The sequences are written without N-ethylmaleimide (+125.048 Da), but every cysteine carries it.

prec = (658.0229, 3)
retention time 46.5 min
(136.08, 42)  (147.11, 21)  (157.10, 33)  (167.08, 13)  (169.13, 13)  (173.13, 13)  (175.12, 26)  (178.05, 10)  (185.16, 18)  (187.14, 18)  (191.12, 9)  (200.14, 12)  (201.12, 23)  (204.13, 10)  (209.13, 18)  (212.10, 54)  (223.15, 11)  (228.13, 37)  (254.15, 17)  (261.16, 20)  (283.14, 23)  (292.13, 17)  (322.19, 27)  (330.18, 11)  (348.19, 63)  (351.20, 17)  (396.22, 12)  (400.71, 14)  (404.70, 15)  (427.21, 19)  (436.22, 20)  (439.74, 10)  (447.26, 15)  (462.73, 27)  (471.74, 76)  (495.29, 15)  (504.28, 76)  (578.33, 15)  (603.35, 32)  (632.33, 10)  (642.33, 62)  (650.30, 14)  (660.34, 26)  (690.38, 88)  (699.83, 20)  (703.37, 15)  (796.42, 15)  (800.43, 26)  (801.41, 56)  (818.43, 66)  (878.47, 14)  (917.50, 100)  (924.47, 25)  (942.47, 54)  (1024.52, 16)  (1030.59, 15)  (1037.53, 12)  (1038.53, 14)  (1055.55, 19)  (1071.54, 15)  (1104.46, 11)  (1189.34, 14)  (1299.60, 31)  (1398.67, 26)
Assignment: EGVKVM[+15.9949]PNAIVQSVGVSGGK
Chance of being right: 99%
PTMs: oxidation on M6 | Elemental formula: C84H146N24O28S | Theoretical neutral mass: 1971.0459 Da | Error: +0.5 ppm | Bond coverage: 13 of 19 | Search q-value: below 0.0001 | Measured neutral mass: 1971.047 Da | Residues the ladder does not order: E1-M6, P7-N8
Peak annotations: 147.11 (y1), 204.13 (y2), 261.16 (y3), 348.19 (y4), 447.26 (y5), 504.28 (y6), 603.35 (y7), 690.38 (y8), 818.43 (y9), 917.50 (y10), 1030.59 (y11), 660.34 (b6), 436.22 (b8(2+)), 942.47 (b9), 471.74 (b9(2+)), 1055.55 (b10), 330.18 (y4-H2O), 800.43 (y9-H2O), 801.41 (y9-NH3), 400.71 (y9-H2O(2+)), 396.22 (b4-H2O), 495.29 (b5-H2O), 642.33 (b6-H2O), 427.21 (b8-H2O(2+)), 924.47 (b9-H2O), 462.73 (b9-H2O(2+)), 1038.53 (b10-NH3), 157.10 (int. GV), 200.14 (int. VQ-CO), 212.10 (int. PN), 228.13 (int. VQ), 283.14 (int. PNA)

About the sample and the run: Source species: Rattus norvegicus. Experimental condition: material: cardiac mitochondria; treatment: ex vivo ischemia-reperfusion; medium: hyperglycemic Krebs-Henseleit buffer. Proteins were subjected to digestion with trypsin. Mass spectrometer: Q Exactive HF.